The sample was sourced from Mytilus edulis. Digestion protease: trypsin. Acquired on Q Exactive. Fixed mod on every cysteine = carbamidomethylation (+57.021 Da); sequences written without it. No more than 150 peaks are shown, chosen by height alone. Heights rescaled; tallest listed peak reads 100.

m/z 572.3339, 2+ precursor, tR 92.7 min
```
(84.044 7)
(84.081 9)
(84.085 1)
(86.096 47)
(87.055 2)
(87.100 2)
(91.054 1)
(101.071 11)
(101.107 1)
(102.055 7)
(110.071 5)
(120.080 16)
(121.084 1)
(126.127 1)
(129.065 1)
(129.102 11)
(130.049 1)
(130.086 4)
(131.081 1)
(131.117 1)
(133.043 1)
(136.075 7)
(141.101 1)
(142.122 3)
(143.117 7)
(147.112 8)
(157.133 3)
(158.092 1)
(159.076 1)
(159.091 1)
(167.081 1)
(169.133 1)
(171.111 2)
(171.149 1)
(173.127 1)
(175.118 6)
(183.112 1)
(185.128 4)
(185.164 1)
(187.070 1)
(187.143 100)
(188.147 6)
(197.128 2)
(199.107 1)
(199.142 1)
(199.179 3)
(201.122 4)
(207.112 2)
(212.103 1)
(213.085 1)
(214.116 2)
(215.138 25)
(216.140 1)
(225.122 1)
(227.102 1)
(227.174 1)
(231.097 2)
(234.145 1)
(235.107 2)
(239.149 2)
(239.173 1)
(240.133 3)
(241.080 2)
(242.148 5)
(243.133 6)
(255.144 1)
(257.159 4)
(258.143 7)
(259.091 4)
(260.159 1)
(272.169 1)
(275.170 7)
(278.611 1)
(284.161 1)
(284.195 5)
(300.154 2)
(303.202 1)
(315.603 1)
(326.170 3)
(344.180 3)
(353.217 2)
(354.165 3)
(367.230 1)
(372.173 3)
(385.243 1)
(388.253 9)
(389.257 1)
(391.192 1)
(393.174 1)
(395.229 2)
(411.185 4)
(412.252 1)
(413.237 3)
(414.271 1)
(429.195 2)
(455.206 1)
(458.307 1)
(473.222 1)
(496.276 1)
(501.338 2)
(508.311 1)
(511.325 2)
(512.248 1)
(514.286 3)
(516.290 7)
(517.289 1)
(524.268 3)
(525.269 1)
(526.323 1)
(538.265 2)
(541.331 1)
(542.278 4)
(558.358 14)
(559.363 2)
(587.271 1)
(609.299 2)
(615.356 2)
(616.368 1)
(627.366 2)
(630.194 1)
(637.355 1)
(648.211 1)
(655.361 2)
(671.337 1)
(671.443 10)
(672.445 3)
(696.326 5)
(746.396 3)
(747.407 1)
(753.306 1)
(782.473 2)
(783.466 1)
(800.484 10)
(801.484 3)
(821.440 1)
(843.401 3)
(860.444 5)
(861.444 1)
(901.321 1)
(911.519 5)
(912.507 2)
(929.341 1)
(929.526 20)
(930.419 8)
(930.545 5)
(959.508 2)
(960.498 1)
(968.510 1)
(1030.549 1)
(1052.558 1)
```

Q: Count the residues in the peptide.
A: It contains 10 residues.

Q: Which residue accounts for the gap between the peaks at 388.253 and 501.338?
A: Peak-to-peak difference 113.085; matches leucine or isoleucine (L/I), residue mass 113.084.

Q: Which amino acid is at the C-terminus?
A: Lysine, K.

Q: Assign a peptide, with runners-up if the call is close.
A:
1. TLEELGLLQK: 99%

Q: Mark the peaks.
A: 84.04 immonium E-H2O | 84.08 immonium K-NH3 | 86.10 immonium L/I | 87.10 immonium L/I isotope | 101.07 immonium Q | 101.11 immonium K | 102.06 immonium E | 129.10 y1-H2O | 130.09 y1-NH3 | 143.12 internal LG-CO | 147.11 y1 | 171.11 internal LG | 187.14 a2 | 188.15 a2 isotope | 197.13 b2-H2O | 199.18 internal LL-CO | 215.14 b2 | 216.14 b2 isotope | 225.12 internal LE-H2O | 227.17 internal LL | 231.10 internal EE-CO | 241.08 internal EE-H2O | 242.15 internal LQ | 243.13 internal LE | 257.16 y2-H2O | 258.14 y2-NH3 | 259.09 internal EE | 275.17 y2 | 284.20 internal LGL | 300.15 internal ELG | 326.17 b3-H2O | 344.18 b3 | 354.17 internal LEE-H2O | 372.17 internal LEE | 388.25 y3 | 389.26 y3 isotope | 412.25 internal GLLQ | 413.24 internal ELGL | 429.20 internal EELG | 473.22 b4 | 501.34 y4 | 541.33 y5-NH3 | 558.36 y5 | 559.36 y5 isotope | 671.44 y6 | 672.45 y6 isotope | 782.47 y7-H2O | 800.48 y7 | 801.48 y7 isotope | 911.52 y8-H2O | 912.51 y8-NH3 | 929.53 y8

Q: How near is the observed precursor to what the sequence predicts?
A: A theoretical m/z of 572.3346 puts the error at -1.3 ppm.